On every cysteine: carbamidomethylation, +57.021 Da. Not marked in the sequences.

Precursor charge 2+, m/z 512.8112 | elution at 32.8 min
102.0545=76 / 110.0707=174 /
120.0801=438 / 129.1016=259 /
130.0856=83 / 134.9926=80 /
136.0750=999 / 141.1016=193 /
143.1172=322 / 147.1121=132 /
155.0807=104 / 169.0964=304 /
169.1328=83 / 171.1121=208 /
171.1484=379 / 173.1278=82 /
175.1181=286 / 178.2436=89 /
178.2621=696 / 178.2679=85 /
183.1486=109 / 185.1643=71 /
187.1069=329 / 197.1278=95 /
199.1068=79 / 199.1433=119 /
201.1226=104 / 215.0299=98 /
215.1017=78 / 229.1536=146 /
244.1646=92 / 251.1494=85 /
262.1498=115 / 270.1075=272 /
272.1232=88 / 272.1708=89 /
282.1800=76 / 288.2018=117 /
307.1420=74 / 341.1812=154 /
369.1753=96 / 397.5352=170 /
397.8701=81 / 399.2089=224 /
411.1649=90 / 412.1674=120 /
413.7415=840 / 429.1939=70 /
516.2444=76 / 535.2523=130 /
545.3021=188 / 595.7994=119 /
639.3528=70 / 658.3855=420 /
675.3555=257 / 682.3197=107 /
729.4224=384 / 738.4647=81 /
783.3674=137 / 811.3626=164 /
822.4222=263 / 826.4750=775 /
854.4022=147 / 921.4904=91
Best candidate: VVPALQELR (near certain)
PTMs: none; Molecular formula: C46H81N13O13; Calculated monoisotopic mass: 1023.6077 Da; Mass error: +0.2 ppm; Intensity explained: 29%; Measured neutral mass: 1023.608 Da
Peak identities: 175.1181 [y1], 288.2018 [y2], 545.3021 [y4], 658.3855 [y5], 729.4224 [y6], 826.4750 [y7], 413.7415 [y7 2+], 199.1433 [b2], 171.1484 [a2], 282.1800 [int(PAL)], 102.0545 [E immonium]

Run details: Protease used: trypsin. Mass spectrometer: Orbitrap Fusion Lumos. Fragmentation method: HCD.